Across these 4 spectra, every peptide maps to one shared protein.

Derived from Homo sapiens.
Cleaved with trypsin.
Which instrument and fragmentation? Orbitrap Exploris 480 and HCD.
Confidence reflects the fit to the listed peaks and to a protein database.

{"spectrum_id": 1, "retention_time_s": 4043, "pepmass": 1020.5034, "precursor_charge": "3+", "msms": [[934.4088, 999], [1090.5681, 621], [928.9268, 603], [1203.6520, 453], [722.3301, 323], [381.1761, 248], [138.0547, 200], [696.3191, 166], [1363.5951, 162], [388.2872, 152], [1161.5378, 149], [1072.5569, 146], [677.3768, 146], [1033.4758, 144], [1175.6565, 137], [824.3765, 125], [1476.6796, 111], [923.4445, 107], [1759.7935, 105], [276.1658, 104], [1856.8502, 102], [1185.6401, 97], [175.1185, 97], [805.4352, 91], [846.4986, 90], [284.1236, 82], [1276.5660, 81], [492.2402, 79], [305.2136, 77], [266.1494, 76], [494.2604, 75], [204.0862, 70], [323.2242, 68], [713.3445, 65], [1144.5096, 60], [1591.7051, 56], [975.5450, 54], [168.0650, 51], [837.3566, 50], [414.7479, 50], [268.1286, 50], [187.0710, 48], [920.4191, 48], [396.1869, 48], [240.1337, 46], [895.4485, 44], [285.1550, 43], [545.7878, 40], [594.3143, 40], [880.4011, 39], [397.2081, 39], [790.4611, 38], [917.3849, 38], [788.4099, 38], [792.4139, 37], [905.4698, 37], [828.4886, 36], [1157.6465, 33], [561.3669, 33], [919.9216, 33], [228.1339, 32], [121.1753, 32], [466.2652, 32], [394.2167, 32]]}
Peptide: EGVQK[TMTpro]EDIPPADLSDQVPDTESETR
Estimated confidence: confident
Ions assigned:
- 934.4088: y8
- 1090.5681: b7
- 928.9268: y17^2+
- 1203.6520: b8
- 722.3301: y6
- 381.1761: int PPAD
- 1363.5951: y12
- 1161.5378: y10
- 1072.5569: b7-H2O
- 677.3768: int K[TMTpro]ED
- 1033.4758: y9
- 1175.6565: a8
- 1476.6796: y13
- 1759.7935: y16
- 276.1658: y2
- 1856.8502: y17
- 1185.6401: b8-H2O
- 175.1185: y1
- 805.4352: int QK[TMTpro]ED
- 846.4986: b5
- 284.1236: int PAD
- 1276.5660: y11
- 492.2402: y4
- 305.2136: tag ion
- 266.1494: int PPA
- 494.2604: int PPADL
- 1144.5096: y10-NH3
- 1591.7051: y14
- 975.5450: b6
- 837.3566: y7
- 414.7479: b5-H2O^2+
- 268.1286: b3-H2O
- 187.0710: b2
- 920.4191: y17-NH3^2+
- 396.1869: b4-H2O
- 285.1550: int GVQ
- 545.7878: b7^2+
- 880.4011: y16^2+
- 397.2081: int PADL
- 790.4611: int K[TMTpro]EDI
- 917.3849: y8-NH3
- 792.4139: b12^2+
- 828.4886: b5-H2O
- 561.3669: int QK[TMTpro]
- 919.9216: y17-H2O^2+
- 228.1339: int VQ

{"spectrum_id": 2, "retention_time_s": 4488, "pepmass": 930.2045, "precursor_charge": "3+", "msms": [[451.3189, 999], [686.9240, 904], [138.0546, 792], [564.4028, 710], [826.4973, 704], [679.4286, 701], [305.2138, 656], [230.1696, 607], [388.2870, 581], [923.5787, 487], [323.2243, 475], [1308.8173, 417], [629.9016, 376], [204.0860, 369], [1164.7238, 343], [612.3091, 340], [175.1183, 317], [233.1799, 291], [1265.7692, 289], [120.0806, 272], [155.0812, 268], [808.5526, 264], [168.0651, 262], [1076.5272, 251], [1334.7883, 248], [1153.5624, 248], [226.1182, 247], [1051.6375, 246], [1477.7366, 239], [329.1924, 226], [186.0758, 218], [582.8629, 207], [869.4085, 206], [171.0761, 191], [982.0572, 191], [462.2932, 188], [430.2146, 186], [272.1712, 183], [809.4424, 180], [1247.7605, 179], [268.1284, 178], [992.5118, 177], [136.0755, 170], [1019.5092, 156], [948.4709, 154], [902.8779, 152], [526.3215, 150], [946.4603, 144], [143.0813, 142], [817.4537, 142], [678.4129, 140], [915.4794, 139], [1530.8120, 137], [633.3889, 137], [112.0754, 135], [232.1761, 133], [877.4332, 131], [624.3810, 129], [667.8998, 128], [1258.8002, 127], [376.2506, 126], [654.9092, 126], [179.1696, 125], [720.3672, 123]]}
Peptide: [TMTpro]-AK[TMTpro]DQLTC[Trioxidation]NK[TMTpro]FDLK[TMTpro]
Estimated confidence: probable
Ions assigned:
- 451.3189: y1
- 686.9240: y6^2+
- 564.4028: y2
- 826.4973: y4
- 679.4286: y3
- 305.2138: tag ion
- 923.5787: b3
- 629.9016: y5^2+
- 1164.7238: b5
- 1265.7692: b6
- 120.0806: imm F
- 808.5526: b2
- 1051.6375: b4
- 582.8629: b5^2+
- 982.0572: b9^2+
- 462.2932: b3^2+
- 809.4424: int NK[TMTpro]FD
- 1247.7605: b6-H2O
- 526.3215: b4^2+
- 678.4129: y6-NH3^2+
- 1530.8120: b8
- 633.3889: b6^2+
- 624.3810: b6-H2O^2+
- 1258.8002: y5
- 376.2506: b1

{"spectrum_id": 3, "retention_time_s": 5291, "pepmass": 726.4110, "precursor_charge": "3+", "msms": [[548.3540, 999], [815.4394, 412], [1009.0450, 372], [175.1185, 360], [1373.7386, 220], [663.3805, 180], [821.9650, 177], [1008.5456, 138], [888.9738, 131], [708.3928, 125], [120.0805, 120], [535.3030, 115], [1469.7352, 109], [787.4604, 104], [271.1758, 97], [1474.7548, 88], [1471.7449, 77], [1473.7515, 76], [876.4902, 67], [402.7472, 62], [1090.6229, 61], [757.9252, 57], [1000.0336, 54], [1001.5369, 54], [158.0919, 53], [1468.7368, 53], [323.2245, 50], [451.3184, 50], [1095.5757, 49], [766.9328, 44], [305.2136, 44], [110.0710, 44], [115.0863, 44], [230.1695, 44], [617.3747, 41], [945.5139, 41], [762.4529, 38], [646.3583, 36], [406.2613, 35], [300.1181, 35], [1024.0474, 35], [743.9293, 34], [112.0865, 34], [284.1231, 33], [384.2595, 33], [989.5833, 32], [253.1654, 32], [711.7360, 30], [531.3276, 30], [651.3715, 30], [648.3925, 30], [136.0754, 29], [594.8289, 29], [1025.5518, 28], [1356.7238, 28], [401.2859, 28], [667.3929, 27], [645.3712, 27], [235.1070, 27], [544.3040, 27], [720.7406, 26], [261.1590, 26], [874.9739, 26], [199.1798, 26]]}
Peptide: [TMTpro]-TELRPGETLNVN[Deamidated]FLLR
Estimated confidence: confident
Ions assigned:
- 548.3540: y4
- 815.4394: b12^2+
- 175.1185: y1
- 1373.7386: y12
- 663.3805: y5
- 821.9650: y14^2+
- 888.9738: b13^2+
- 708.3928: b10^2+
- 120.0805: imm F
- 535.3030: b2
- 787.4604: b4-NH3
- 271.1758: y2-NH3
- 876.4902: y7
- 402.7472: b4^2+
- 1090.6229: y9
- 757.9252: b11^2+
- 158.0919: y1-NH3
- 305.2136: tag ion
- 945.5139: b14^2+
- 762.4529: y6
- 646.3583: y5-NH3
- 406.2613: b1
- 112.0865: imm R-NH3
- 284.1231: int PGE
- 384.2595: y3-NH3
- 989.5833: y8
- 531.3276: y4-NH3
- 651.3715: b9^2+
- 648.3925: b3
- 594.8289: b8^2+
- 1356.7238: y12-NH3
- 401.2859: y3
- 544.3040: b7^2+
- 720.7406: p-NH3^3+
- 261.1590: int FL

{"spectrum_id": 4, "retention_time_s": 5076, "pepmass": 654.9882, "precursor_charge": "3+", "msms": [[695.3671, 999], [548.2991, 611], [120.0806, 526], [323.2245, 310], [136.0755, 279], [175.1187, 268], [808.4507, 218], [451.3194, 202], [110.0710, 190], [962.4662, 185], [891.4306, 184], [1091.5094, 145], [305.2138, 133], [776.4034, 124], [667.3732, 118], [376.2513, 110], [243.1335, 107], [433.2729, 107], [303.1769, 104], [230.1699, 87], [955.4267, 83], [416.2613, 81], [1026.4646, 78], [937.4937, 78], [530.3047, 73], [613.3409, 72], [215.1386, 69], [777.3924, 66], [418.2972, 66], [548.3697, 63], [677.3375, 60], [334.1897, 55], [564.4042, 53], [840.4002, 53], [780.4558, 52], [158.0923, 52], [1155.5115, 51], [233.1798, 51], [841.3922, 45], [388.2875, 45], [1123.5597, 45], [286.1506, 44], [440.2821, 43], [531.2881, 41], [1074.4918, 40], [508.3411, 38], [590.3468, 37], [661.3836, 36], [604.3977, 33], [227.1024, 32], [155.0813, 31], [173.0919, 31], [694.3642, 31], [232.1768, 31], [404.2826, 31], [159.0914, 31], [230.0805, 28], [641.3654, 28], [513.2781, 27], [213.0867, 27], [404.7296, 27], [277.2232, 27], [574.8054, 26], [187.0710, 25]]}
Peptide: [TMTpro]-AGDFLEAN[Deamidated]YM[Oxidation]NLQR
Estimated confidence: confident
Ions assigned:
- 695.3671: b4
- 548.2991: b3
- 120.0806: imm F
- 136.0755: imm Y
- 175.1187: y1
- 808.4507: b5
- 962.4662: y8-CH4SO
- 891.4306: y7-CH4SO
- 1091.5094: y9-CH4SO
- 305.2138: tag ion
- 776.4034: y6-CH4SO
- 667.3732: a4
- 376.2513: b1
- 243.1335: int LE
- 433.2729: b2
- 303.1769: y2
- 955.4267: y7
- 416.2613: y3
- 1026.4646: y8
- 937.4937: b6
- 530.3047: y4
- 613.3409: y5-CH4SO
- 215.1386: int LE-CO
- 677.3375: y5
- 840.4002: y6
- 780.4558: a5
- 158.0923: y1-NH3
- 1155.5115: y9
- 1123.5597: b8
- 286.1506: y2-NH3
- 513.2781: y4-NH3
- 187.0710: int AN[Deamidated]

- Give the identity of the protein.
  Complement C3 (C3, P01024).